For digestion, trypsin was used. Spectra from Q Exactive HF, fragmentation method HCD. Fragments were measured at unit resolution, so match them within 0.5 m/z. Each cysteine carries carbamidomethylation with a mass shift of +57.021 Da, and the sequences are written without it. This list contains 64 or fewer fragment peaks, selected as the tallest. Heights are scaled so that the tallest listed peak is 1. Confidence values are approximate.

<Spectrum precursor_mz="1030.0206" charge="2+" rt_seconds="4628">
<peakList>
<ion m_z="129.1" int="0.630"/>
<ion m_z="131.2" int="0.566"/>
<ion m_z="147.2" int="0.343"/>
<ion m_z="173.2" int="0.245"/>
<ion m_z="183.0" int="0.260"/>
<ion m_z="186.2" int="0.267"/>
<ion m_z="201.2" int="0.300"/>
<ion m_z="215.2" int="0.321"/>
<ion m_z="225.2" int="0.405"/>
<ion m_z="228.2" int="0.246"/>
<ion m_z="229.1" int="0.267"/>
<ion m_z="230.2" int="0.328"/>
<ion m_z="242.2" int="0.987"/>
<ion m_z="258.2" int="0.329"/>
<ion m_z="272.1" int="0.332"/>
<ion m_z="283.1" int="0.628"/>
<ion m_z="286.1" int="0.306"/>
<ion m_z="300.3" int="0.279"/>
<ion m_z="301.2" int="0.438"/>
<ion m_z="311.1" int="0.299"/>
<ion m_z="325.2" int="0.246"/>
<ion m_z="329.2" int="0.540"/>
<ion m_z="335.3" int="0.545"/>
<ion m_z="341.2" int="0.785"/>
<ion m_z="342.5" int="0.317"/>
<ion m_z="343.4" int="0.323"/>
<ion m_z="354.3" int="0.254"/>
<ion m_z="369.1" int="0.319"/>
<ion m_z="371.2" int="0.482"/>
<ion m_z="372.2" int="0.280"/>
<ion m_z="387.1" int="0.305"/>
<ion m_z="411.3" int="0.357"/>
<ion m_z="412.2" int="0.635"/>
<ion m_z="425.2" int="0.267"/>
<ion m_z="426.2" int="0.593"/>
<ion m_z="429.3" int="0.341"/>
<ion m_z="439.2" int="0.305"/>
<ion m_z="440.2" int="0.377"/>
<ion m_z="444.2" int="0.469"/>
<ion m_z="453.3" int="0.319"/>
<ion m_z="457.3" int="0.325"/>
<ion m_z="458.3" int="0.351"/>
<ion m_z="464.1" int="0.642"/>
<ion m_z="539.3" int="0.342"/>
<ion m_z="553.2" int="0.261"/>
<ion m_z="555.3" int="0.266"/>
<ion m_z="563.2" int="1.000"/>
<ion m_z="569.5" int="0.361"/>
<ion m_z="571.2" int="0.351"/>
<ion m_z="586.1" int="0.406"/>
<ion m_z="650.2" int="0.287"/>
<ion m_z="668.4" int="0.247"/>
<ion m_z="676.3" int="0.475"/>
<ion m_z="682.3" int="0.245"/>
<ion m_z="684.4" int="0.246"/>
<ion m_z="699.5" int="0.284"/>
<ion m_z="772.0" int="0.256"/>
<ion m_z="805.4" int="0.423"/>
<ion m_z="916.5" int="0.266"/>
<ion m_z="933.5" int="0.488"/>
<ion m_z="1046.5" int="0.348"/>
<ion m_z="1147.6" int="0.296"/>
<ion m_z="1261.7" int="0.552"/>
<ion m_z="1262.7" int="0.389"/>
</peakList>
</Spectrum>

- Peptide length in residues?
  Peptide length = 19 residues.

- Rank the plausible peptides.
  IQGDGVDINTLQEIVEGMK
Certainty: 0.99

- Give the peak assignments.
  129.1 y1-18; 147.2 y1; 225.2 b2-17; 242.2 b2; 335.3 y3; 453.3 b5-18; 464.1 y4; 553.2 b6-17; 563.2 y5; 668.4 b7-17; 676.3 y6; 805.4 y7; 916.5 y8-17; 933.5 y8; 1046.5 y9; 1147.6 y10; 1261.7 y11; 1262.7 y11 iso1

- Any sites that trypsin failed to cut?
  No, none.

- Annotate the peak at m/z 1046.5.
  m/z 1046.5 is identified as y9, representing the last 9 residues (LQEIVEGMK), charge 1+.

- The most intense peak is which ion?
  The peak at m/z 563.2 is the ion y5, which here means the last 5 residues (VEGMK), charge 1+.